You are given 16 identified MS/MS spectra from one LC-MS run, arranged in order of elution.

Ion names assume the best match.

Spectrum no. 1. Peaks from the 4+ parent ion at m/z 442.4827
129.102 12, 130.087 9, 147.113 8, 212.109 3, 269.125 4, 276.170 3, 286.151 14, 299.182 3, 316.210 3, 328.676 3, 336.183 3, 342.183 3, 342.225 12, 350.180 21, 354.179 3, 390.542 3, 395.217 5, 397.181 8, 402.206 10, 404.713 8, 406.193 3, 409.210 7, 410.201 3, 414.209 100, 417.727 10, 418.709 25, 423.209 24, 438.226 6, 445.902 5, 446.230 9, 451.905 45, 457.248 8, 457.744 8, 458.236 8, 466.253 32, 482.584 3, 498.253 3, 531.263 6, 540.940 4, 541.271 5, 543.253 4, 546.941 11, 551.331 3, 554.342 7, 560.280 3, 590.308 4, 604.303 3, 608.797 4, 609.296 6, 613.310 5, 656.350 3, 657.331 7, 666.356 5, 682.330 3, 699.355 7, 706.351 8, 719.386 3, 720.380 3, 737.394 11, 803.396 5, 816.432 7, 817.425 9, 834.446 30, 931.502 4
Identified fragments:
m/z 147.113: y1
m/z 551.331: y4
m/z 276.170: y4^2+
m/z 666.356: y5
m/z 737.394: y6
m/z 834.446: y7
m/z 417.727: y7^2+
m/z 931.502: y8
m/z 466.253: y8^2+
m/z 451.905: y11^3+
m/z 299.182: b3
m/z 414.209: b4
m/z 543.253: b5
m/z 699.355: b6
m/z 350.180: b6^2+
m/z 418.709: b7^2+
m/z 608.797: b11^2+
m/z 458.236: b12^3+
m/z 540.940: b14^3+
m/z 129.102: y1-18
m/z 130.087: y1-17
m/z 719.386: y6-18
m/z 816.432: y7-18
m/z 817.425: y7-17
m/z 409.210: y7-17^2+
m/z 457.248: y8-18^2+
m/z 457.744: y8-17^2+
m/z 397.181: b4-17
m/z 682.330: b6-17
m/z 410.201: b7-17^2+
m/z 438.226: precursor-17^4+
m/z 286.151: internal-ER
m/z 423.209: internal-ERH
m/z 541.271: internal-PADRT
Possible identities:
* RAADERHPPADRTFK [99%]

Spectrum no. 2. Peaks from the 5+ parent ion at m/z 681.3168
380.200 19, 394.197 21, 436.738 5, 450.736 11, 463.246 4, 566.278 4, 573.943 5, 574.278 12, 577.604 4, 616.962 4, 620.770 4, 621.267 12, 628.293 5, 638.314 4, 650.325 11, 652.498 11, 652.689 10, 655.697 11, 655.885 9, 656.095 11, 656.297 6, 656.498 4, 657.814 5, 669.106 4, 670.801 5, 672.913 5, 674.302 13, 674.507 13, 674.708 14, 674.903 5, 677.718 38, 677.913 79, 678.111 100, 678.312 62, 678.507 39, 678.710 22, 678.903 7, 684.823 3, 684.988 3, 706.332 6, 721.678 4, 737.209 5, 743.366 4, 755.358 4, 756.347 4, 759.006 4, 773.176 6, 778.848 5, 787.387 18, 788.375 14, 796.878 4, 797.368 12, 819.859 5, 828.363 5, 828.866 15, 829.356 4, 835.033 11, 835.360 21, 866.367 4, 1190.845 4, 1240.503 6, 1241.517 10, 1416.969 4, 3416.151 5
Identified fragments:
m/z 463.246: y3
m/z 706.332: y5
m/z 866.367: y6
m/z 1240.503: y9
m/z 620.770: y9^2+
m/z 684.823: y10^2+
m/z 828.363: y13^2+
m/z 835.033: y20^3+
m/z 650.325: b6
m/z 787.387: b7
m/z 394.197: b7^2+
m/z 450.736: b8^2+
m/z 755.358: b13^2+
m/z 616.962: b16^3+
m/z 721.678: b19^3+
m/z 574.278: y4-18
m/z 819.859: y13-17^2+
m/z 796.878: b14-18^2+
m/z 797.368: b14-17^2+
m/z 677.718: precursor-18^5+
m/z 677.913: precursor-17^5+
m/z 678.111: precursor-17^5+ isotope
m/z 678.312: precursor-17^5+ 2nd isotope
m/z 678.507: precursor-17^5+ 3rd isotope
m/z 835.360: y20^3+ isotope
Possible identities:
* AFSRSTHLTEHQNTHTGEKPYNC(cam)NEC(cam)RK [90%]

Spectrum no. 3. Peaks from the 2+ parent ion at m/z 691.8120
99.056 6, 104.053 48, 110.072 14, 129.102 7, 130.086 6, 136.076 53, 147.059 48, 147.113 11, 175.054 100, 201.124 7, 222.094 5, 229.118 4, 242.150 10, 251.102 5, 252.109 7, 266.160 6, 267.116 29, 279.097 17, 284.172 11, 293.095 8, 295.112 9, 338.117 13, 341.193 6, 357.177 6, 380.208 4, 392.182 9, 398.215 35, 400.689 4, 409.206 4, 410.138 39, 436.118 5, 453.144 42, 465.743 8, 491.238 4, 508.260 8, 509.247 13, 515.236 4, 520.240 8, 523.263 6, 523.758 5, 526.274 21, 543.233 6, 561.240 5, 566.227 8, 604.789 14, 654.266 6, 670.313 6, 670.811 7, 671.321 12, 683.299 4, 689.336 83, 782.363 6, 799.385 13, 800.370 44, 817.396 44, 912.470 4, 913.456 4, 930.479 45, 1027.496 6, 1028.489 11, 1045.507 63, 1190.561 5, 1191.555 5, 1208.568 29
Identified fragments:
m/z 147.113: y1
m/z 284.172: y2
m/z 341.193: y3
m/z 398.215: y4
m/z 526.274: y5
m/z 689.336: y6
m/z 817.396: y7
m/z 409.206: y7^2+
m/z 930.479: y8
m/z 465.743: y8^2+
m/z 1045.507: y9
m/z 1208.568: y10
m/z 604.789: y10^2+
m/z 175.054: b1
m/z 338.117: b2
m/z 453.144: b3
m/z 566.227: b4
m/z 129.102: y1-18
m/z 130.086: y1-17
m/z 266.160: y2-18
m/z 509.247: y5-17
m/z 800.370: y7-17
m/z 400.689: y7-17^2+
m/z 913.456: y8-17
m/z 1027.496: y9-18
m/z 1028.489: y9-17
m/z 1190.561: y10-18
m/z 147.059: a1
m/z 683.299: precursor-17^2+
m/z 201.124: internal-DL-28
m/z 229.118: internal-DL
m/z 242.150: internal-LQ
m/z 251.102: internal-YD-28
m/z 252.109: internal-GGH
m/z 279.097: internal-YD
m/z 357.177: internal-DLQ
m/z 392.182: internal-YDL
m/z 520.240: internal-YDLQ
m/z 104.053: M immonium
m/z 110.072: H immonium
m/z 136.076: Y immonium
m/z 1191.555: y10-18 isotope
Possible identities:
* (carb)-MYDLQYQGGHK [99%]

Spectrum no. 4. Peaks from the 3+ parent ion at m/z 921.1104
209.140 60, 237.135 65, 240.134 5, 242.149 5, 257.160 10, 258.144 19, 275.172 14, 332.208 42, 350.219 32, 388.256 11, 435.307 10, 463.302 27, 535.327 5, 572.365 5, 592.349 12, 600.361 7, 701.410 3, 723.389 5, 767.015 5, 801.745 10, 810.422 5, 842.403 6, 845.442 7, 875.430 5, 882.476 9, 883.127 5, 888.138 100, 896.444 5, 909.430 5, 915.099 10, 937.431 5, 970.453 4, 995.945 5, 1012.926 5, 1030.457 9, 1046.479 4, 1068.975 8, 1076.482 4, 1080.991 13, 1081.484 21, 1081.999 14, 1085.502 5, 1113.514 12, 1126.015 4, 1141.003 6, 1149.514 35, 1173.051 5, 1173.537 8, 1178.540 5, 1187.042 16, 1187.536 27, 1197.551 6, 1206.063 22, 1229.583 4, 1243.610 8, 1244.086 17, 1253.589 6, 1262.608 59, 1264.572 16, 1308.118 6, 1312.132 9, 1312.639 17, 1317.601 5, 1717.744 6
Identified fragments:
m/z 275.172: y2
m/z 388.256: y3
m/z 535.327: y4
m/z 592.349: y5
m/z 723.389: y6
m/z 810.422: y7
m/z 970.453: y8
m/z 1717.744: y14
m/z 937.431: y15^2+
m/z 1030.457: y17^2+
m/z 1080.991: y18^2+
m/z 1149.514: y19^2+
m/z 1206.063: y20^2+
m/z 1262.608: y21^2+
m/z 1312.132: y22^2+
m/z 237.135: b2
m/z 350.219: b3
m/z 463.302: b4
m/z 600.361: b5
m/z 701.410: b6
m/z 1113.514: b19^2+
m/z 1187.042: b20^2+
m/z 257.160: y2-18
m/z 258.144: y2-17
m/z 1081.484: y9-17
m/z 1141.003: y19-17^2+
m/z 1197.551: y20-17^2+
m/z 1253.589: y21-18^2+
m/z 332.208: b3-18
m/z 1076.482: b18-17^2+
m/z 1178.540: b20-17^2+
m/z 209.140: a2
m/z 435.307: a4
m/z 572.365: a5
m/z 915.099: precursor-17^3+
m/z 242.149: internal-IQ
m/z 1187.536: b20^2+ isotope
m/z 1312.639: y22^2+ isotope
Possible identities:
* HVLIHTGERPFQC(cam)SQC(cam)SMGFIQK via the M+1 peak [90%]

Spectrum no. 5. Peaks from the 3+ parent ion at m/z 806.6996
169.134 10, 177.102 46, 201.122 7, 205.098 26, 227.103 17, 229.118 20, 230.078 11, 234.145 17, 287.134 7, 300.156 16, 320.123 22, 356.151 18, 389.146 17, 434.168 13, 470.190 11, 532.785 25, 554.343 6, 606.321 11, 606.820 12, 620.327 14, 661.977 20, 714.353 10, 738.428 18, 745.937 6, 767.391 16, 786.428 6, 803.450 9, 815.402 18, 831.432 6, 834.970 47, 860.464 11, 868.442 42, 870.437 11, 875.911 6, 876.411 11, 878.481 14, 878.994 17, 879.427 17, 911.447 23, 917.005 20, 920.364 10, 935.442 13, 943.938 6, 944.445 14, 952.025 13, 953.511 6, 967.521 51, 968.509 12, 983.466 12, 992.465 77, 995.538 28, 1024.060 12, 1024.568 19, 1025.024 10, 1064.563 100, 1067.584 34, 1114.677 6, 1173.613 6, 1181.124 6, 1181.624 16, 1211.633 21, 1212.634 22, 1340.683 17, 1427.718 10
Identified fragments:
m/z 234.145: y2
m/z 620.327: y5
m/z 767.391: y6
m/z 868.442: y7
m/z 1064.563: y9
m/z 532.785: y9^2+
m/z 1211.633: y10
m/z 606.321: y10^2+
m/z 1340.683: y11
m/z 1427.718: y12
m/z 714.353: y12^2+
m/z 943.938: y16^2+
m/z 992.465: y17^2+
m/z 205.098: b2
m/z 320.123: b3
m/z 434.168: b4
m/z 983.466: y17-18^2+
m/z 177.102: a2
m/z 201.122: internal-VT
m/z 227.103: internal-PE
m/z 230.078: internal-DN
m/z 470.190: internal-NPEE
m/z 606.820: y10^2+ isotope
m/z 944.445: y16^2+ isotope
m/z 1212.634: y10 isotope
Possible identities:
* GFDNPEENSSEFPVTFKEESK via the M+1 peak [90%]

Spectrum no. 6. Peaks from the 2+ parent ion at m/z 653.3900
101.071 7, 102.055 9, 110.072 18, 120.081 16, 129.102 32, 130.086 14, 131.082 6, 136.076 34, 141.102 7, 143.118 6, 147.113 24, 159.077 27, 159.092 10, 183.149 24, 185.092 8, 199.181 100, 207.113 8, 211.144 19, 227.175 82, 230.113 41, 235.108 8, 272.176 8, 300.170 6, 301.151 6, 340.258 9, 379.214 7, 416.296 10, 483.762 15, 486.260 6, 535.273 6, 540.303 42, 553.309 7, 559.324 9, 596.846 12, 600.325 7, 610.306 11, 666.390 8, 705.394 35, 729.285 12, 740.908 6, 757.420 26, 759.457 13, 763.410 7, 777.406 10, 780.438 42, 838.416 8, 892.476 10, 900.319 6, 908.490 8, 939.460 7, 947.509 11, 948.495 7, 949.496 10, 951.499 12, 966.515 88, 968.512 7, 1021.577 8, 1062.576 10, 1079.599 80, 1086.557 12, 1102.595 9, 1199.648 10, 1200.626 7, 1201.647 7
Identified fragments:
m/z 147.113: y1
m/z 553.309: y4
m/z 666.390: y5
m/z 780.438: y6
m/z 966.515: y7
m/z 483.762: y7^2+
m/z 1079.599: y8
m/z 540.303: y8^2+
m/z 596.846: y9^2+
m/z 227.175: b2
m/z 340.258: b3
m/z 129.102: y1-18
m/z 130.086: y1-17
m/z 763.410: y6-17
m/z 949.496: y7-17
m/z 1062.576: y8-17
m/z 199.181: a2
m/z 272.176: internal-IW-28
m/z 300.170: internal-IW
m/z 136.076: Y immonium
m/z 159.092: W immonium
Possible identities:
* IIIWNLRSYK [99%]

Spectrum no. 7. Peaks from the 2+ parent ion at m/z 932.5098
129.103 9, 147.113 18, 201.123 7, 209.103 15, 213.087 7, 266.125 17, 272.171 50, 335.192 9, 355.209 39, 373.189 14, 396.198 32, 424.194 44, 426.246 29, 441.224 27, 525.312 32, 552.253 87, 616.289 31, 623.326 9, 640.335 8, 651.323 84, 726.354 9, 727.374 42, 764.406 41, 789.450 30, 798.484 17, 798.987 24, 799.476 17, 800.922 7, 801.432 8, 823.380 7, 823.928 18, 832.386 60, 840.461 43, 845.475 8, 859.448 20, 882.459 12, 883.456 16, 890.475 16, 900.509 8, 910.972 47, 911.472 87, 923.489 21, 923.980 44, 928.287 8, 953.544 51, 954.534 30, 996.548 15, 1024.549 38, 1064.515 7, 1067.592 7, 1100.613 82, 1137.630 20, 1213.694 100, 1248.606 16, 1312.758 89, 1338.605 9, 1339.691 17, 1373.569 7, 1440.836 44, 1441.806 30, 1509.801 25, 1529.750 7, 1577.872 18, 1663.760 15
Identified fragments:
m/z 147.113: y1
m/z 355.209: y3
m/z 426.246: y4
m/z 525.312: y5
m/z 640.335: y6
m/z 727.374: y7
m/z 840.461: y8
m/z 953.544: y9
m/z 1100.613: y10
m/z 1213.694: y11
m/z 1312.758: y12
m/z 1440.836: y13
m/z 1577.872: y14
m/z 789.450: y14^2+
m/z 424.194: b4
m/z 552.253: b5
m/z 651.323: b6
m/z 764.406: b7
m/z 911.472: b8
m/z 1024.549: b9
m/z 1137.630: b10
m/z 1339.691: b12
m/z 1509.801: b14
m/z 823.928: b15^2+
m/z 859.448: b16^2+
m/z 129.103: y1-18
m/z 201.123: y2-17
m/z 623.326: y6-17
m/z 396.198: a4
m/z 923.489: precursor-18^2+
m/z 923.980: precursor-17^2+
m/z 209.103: internal-AH
m/z 266.125: internal-QH
Possible identities:
* ASQHQVLFLLSDVAHAK [99%]

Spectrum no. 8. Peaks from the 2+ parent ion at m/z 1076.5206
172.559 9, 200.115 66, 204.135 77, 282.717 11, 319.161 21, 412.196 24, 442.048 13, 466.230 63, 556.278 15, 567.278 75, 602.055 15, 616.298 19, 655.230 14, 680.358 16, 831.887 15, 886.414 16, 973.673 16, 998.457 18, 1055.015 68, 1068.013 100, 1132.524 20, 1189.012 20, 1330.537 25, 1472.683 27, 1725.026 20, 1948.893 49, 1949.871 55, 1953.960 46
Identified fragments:
m/z 204.135: y2
m/z 319.161: y3
m/z 466.230: y4
m/z 567.278: y5
m/z 680.358: y6
m/z 200.115: b1
m/z 412.196: b3
m/z 886.414: b7
m/z 1472.683: b12
m/z 1948.893: b16
m/z 1068.013: precursor-17^2+
Possible identities:
* (carb)-RPDFAQQQAMQQLTFDGK [90%]

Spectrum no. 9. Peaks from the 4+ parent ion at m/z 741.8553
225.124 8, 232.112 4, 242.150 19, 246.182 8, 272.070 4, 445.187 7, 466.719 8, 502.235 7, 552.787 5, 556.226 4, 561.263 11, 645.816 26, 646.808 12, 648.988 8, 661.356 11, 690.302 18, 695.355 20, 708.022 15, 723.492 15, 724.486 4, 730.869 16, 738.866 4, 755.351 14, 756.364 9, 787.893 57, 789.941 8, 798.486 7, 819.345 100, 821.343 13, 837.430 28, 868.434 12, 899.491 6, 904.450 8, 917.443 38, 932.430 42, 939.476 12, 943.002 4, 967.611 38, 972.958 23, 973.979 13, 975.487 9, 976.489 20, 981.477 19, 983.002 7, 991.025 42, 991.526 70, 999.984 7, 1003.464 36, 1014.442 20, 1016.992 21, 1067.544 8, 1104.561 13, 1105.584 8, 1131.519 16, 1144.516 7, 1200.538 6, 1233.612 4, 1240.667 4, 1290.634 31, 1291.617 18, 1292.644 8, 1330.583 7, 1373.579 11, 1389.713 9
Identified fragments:
m/z 246.182: y2
m/z 1104.561: y10
m/z 552.787: y10^2+
m/z 1233.612: y11
m/z 1290.634: y12
m/z 645.816: y12^2+
m/z 1389.713: y13
m/z 695.355: y13^2+
m/z 730.869: y14^2+
m/z 787.893: y15^2+
m/z 837.430: y16^2+
m/z 917.443: y17^2+
m/z 981.477: y18^2+
m/z 1016.992: y19^2+
m/z 561.263: b4
m/z 690.302: b5
m/z 819.345: b6
m/z 932.430: b7
m/z 466.719: b7^2+
m/z 1003.464: b8
m/z 502.235: b8^2+
m/z 1131.519: b9
m/z 972.958: y18-17^2+
m/z 755.351: b6-64
m/z 868.434: b7-64
m/z 939.476: b8-64
m/z 1373.579: b11-17
m/z 445.187: internal-C(cam)VNA
Possible identities:
* RM(ox)AWEEIAQC(cam)VNAVGEGEQRTGTEVK [99%]

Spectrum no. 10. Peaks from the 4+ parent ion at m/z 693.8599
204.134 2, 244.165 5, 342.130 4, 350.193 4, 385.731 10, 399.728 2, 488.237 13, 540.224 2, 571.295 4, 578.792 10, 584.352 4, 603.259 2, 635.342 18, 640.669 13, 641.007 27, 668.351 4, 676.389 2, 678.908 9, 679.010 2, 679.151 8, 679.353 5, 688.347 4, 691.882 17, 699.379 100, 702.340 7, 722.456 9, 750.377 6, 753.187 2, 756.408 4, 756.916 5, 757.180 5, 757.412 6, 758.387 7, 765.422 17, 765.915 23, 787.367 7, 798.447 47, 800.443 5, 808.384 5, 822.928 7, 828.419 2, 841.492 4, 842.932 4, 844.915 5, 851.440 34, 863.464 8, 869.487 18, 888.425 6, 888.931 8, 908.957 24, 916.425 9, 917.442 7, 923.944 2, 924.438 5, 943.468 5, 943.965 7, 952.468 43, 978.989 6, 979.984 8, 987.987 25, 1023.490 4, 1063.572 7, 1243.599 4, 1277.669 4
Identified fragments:
m/z 578.792: y9^2+
m/z 635.342: y10^2+
m/z 691.882: y11^2+
m/z 765.422: y12^2+
m/z 822.928: y13^2+
m/z 851.440: y14^2+
m/z 908.957: y15^2+
m/z 952.468: y16^2+
m/z 987.987: y17^2+
m/z 584.352: b6
m/z 699.379: b7
m/z 350.193: b7^2+
m/z 798.447: b8
m/z 399.728: b8^2+
m/z 869.487: b9
m/z 1243.599: b13
m/z 756.408: y12-18^2+
m/z 842.932: y14-17^2+
m/z 943.468: y16-18^2+
m/z 943.965: y16-17^2+
m/z 978.989: y17-18^2+
m/z 1023.490: b20-18^2+
m/z 841.492: a9
m/z 756.916: y12-18^2+ isotope
m/z 757.412: y12-18^2+ 2nd isotope
Possible identities:
* IRSLGGDVASDGDFLIFEGNRYSRK [90%]

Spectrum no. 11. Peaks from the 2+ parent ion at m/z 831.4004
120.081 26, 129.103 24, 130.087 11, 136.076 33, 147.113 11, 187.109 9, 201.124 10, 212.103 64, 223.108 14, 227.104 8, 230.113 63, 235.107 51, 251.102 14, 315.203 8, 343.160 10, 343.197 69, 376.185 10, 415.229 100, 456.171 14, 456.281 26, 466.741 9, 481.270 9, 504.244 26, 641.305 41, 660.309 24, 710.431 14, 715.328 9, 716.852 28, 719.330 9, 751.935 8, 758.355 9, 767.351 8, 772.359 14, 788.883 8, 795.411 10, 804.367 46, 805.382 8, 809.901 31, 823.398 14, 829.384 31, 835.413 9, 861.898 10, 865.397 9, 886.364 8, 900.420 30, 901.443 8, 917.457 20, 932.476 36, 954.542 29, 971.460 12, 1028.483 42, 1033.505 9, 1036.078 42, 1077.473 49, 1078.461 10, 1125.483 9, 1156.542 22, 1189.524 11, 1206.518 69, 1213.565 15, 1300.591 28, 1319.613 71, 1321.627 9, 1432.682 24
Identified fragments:
m/z 147.113: y1
m/z 376.185: y3
m/z 504.244: y4
m/z 641.305: y5
m/z 804.367: y6
m/z 917.457: y7
m/z 1077.473: y8
m/z 1206.518: y9
m/z 1319.613: y10
m/z 660.309: y10^2+
m/z 1432.682: y11
m/z 716.852: y11^2+
m/z 230.113: b2
m/z 343.197: b3
m/z 456.281: b4
m/z 758.355: b12^2+
m/z 129.103: y1-18
m/z 130.087: y1-17
m/z 900.420: y7-17
m/z 212.103: b2-18
m/z 315.203: a3
m/z 136.076: Y immonium
Possible identities:
* (carb)-SVILEC(cam)LYHQNDK [99%]

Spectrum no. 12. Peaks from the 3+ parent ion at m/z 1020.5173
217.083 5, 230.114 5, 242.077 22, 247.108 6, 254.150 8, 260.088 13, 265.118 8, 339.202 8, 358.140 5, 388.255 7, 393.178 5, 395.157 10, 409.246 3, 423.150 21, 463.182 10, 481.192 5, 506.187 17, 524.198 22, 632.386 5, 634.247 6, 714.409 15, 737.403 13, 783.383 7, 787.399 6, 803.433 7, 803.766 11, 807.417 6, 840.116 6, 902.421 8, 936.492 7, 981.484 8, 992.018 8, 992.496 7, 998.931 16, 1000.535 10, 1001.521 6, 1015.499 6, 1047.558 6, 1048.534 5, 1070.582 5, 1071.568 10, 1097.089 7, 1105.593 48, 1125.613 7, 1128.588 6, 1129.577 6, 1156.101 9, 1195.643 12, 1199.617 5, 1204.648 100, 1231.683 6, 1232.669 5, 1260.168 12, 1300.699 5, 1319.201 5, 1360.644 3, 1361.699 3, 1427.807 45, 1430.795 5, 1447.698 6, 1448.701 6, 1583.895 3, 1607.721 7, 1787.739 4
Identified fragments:
m/z 388.255: y4
m/z 632.386: y6
m/z 1047.558: y10
m/z 1231.683: y12
m/z 1427.807: y14
m/z 714.409: y14^2+
m/z 1583.895: y16
m/z 936.492: y18^2+
m/z 1000.535: y19^2+
m/z 1105.593: y21^2+
m/z 1156.101: y22^2+
m/z 1204.648: y23^2+
m/z 1319.201: y25^2+
m/z 260.088: b2
m/z 423.150: b3
m/z 524.198: b4
m/z 992.018: y19-17^2+
m/z 1048.534: y20-17^2+
m/z 1097.089: y21-17^2+
m/z 1195.643: y23-18^2+
m/z 1260.168: y24-17^2+
m/z 242.077: b2-18
m/z 506.187: b4-18
m/z 634.247: b5-18
m/z 1448.701: b27-17^2+
m/z 395.157: a3
m/z 230.114: internal-TQ
m/z 247.108: internal-YT-18
m/z 254.150: internal-GVP
m/z 265.118: internal-YT
m/z 339.202: internal-PIQ
m/z 393.178: internal-YTQ
m/z 409.246: internal-PTPI
Possible identities:
* (carb)-SEYTQPTPIQC(cam)QGVPVALSGRDMIGIAK [99%]

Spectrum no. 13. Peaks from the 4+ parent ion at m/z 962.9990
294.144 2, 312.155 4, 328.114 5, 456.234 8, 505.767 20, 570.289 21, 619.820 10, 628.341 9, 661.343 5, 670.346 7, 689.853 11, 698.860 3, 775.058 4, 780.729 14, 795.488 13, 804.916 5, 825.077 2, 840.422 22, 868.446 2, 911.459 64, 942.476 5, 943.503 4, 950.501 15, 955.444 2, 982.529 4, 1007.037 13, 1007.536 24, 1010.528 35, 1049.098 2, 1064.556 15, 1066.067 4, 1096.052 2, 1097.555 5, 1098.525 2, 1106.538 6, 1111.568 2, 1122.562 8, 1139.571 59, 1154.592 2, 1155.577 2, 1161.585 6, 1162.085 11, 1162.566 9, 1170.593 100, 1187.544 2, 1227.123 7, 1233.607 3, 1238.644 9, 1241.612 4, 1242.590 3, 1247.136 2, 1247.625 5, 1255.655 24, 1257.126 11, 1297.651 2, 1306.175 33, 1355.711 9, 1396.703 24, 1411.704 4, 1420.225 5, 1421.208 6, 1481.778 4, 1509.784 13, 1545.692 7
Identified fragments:
m/z 795.488: y6
m/z 950.501: y15^2+
m/z 1007.037: y16^2+
m/z 1064.556: y17^2+
m/z 1170.593: y19^2+
m/z 780.729: y19^3+
m/z 1227.123: y20^2+
m/z 1255.655: y21^2+
m/z 1306.175: y22^2+
m/z 1355.711: y23^2+
m/z 1420.225: y24^2+
m/z 628.341: b5
m/z 840.422: b7
m/z 911.459: b8
m/z 456.234: b8^2+
m/z 1010.528: b9
m/z 505.767: b9^2+
m/z 1139.571: b10
m/z 570.289: b10^2+
m/z 1238.644: b11
m/z 619.820: b11^2+
m/z 670.346: b12^2+
m/z 1396.703: b13
m/z 698.860: b13^2+
m/z 1509.784: b14
m/z 1097.555: b20^2+
m/z 1161.585: y19-18^2+
m/z 1162.085: y19-17^2+
m/z 1247.136: y21-17^2+
m/z 1297.651: y22-17^2+
m/z 1411.704: y24-17^2+
m/z 661.343: b12-18^2+
m/z 689.853: b13-18^2+
m/z 982.529: a9
m/z 1111.568: a10
m/z 328.114: internal-PDD
m/z 1007.536: y16^2+ isotope
Possible identities:
* (carb)-LIRDSPDAVEVTGLPDDIPFRNPNTYDIHRLEK [90%]

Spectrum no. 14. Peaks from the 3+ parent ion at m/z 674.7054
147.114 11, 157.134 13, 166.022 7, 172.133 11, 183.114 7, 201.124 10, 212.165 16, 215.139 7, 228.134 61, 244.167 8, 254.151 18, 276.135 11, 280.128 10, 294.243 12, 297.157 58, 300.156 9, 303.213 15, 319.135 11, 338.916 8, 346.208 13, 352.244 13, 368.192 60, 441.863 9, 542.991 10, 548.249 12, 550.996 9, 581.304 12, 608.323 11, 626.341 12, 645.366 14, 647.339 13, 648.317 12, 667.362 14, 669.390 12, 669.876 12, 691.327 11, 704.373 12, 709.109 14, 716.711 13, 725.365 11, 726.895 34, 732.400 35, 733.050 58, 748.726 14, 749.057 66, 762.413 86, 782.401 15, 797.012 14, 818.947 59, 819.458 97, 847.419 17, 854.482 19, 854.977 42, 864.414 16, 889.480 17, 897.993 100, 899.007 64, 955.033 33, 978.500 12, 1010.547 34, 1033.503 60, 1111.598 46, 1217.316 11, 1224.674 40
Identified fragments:
m/z 147.114: y1
m/z 1010.547: y8
m/z 1111.598: y9
m/z 1224.674: y10
m/z 669.390: y11^2+
m/z 726.895: y12^2+
m/z 762.413: y13^2+
m/z 818.947: y14^2+
m/z 854.482: y15^2+
m/z 897.993: y16^2+
m/z 228.134: b2
m/z 889.480: y16-17^2+
m/z 297.157: b3-18
m/z 368.192: b4-18
m/z 183.114: internal-LS-18
m/z 201.124: internal-LS
m/z 215.139: internal-LT
m/z 300.156: internal-IAD
Possible identities:
* (carb)-ALSAIADLLTNEHERVVK [99%]

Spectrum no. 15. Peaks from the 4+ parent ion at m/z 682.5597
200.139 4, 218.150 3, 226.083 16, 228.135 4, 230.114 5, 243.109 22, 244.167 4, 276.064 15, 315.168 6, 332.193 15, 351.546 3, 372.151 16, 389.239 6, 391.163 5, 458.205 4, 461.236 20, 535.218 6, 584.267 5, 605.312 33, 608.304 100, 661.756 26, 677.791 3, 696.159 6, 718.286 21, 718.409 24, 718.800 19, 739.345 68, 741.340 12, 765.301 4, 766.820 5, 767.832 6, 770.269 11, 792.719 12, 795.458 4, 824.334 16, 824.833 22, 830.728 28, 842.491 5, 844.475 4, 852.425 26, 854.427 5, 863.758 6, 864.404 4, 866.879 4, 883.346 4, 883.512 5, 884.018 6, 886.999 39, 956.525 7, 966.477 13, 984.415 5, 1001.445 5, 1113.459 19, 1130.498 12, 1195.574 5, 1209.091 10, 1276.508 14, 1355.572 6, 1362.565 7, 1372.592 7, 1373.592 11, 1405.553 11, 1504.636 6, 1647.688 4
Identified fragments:
m/z 218.150: y2
m/z 332.193: y3
m/z 461.236: y4
m/z 608.304: y5
m/z 739.345: y6
m/z 852.425: y7
m/z 966.477: y8
m/z 243.109: b2
m/z 372.151: b3
m/z 535.218: b4
m/z 765.301: b6
m/z 1372.592: b11
m/z 766.820: b12^2+
m/z 824.334: b13^2+
m/z 200.139: y2-18
m/z 315.168: y3-17
m/z 226.083: b2-17
m/z 1113.459: b9-17
m/z 1355.572: b11-17
m/z 228.135: internal-LN
m/z 276.064: internal-C(cam)D
m/z 391.163: internal-FEN
m/z 824.833: b13^2+ isotope
m/z 1373.592: b11 isotope
Possible identities:
* NQEYETLDHLEC(cam)DLNLMFENAK via the M+1 peak [90%]

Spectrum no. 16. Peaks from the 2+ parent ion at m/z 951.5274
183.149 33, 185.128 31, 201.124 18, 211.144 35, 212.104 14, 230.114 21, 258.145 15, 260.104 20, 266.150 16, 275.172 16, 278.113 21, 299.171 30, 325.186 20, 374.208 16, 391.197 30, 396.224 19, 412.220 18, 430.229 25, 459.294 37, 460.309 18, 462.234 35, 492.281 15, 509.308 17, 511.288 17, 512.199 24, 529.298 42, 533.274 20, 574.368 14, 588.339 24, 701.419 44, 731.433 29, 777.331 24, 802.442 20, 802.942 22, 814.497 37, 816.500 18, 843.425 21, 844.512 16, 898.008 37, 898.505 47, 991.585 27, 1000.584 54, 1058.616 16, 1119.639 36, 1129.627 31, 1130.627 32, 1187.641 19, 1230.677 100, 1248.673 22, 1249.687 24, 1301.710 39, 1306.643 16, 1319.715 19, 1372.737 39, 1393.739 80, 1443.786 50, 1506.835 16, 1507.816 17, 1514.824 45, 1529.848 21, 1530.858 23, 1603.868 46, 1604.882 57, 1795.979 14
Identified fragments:
m/z 275.172: y2
m/z 459.294: y4
m/z 588.339: y5
m/z 701.419: y6
m/z 814.497: y7
m/z 1000.584: y8
m/z 1129.627: y9
m/z 1230.677: y10
m/z 1393.739: y11
m/z 1506.835: y12
m/z 1603.868: y13
m/z 802.442: y13^2+
m/z 185.128: b2
m/z 299.171: b3
m/z 396.224: b4
m/z 509.308: b5
m/z 258.145: y2-17
m/z 492.281: b5-17
m/z 325.186: internal-NPL
m/z 374.208: internal-PLY
m/z 802.942: y13^2+ isotope
m/z 1130.627: y9 isotope
m/z 1604.882: y13 isotope
Possible identities:
* LANPLYTEWILEAIQK [99%]

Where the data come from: This one is from Homo sapiens. The sample: strain: U2OS; treatment: untreated; time: 0 h; extract: His10-SUMO-2 conjugate purification (denaturing). Peptides were generated by digestion with trypsin. Fragmentation: HCD.